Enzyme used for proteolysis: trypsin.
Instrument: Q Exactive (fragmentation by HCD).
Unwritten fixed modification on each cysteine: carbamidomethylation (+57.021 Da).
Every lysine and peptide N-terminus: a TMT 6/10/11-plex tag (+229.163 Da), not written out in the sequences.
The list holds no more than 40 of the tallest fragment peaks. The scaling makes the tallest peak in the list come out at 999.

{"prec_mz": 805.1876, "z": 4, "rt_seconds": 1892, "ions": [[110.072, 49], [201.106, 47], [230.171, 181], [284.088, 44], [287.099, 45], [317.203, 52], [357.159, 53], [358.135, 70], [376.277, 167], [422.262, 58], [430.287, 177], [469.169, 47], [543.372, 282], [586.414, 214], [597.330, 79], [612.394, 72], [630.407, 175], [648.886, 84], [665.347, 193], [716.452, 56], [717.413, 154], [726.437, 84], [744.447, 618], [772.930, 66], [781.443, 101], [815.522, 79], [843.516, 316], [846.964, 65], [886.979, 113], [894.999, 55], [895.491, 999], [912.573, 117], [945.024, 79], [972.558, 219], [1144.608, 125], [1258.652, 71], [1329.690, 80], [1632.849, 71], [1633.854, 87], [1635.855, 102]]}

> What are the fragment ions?
376.277 -> y_1 +K, 586.414 -> y_3 +PL, 815.522 -> y_5 +TQ, 912.573 -> y_6 +P, 648.886 -> y_9²⁺ +NNR, 717.413 -> y_10²⁺ +H, 781.443 -> y_11²⁺ +Q, 846.964 -> y_12²⁺ +M, 895.491 -> y_13²⁺ +P, 597.330 -> y_13³⁺, 945.024 -> y_14²⁺ +V, 317.203 -> b_1 +S, 430.287 -> b_2 +L, 543.372 -> b_3 +L, 630.407 -> b_4 +S, 744.447 -> b_5 +N, 843.516 -> b_6 +V, 972.558 -> b_7 +E, 1144.608 -> b_9 +GD, 1258.652 -> b_10 +N, 1329.690 -> b_11 +A, 772.930 -> y_11-NH3²⁺, 886.979 -> y_13-NH3²⁺, 612.394 -> b_4-H2O, 726.437 -> b_5-H2O, 716.452 -> a_5, 287.099 -> GDN internal, 357.159 -> PMQ internal, 358.135 -> GDNA internal, 110.072 -> Imm-H, 230.171 -> tag ion

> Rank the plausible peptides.
SLLSNVEGDNAVPMQHNNRPTQPLK
Estimated probability: 99%

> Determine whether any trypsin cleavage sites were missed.
No, none.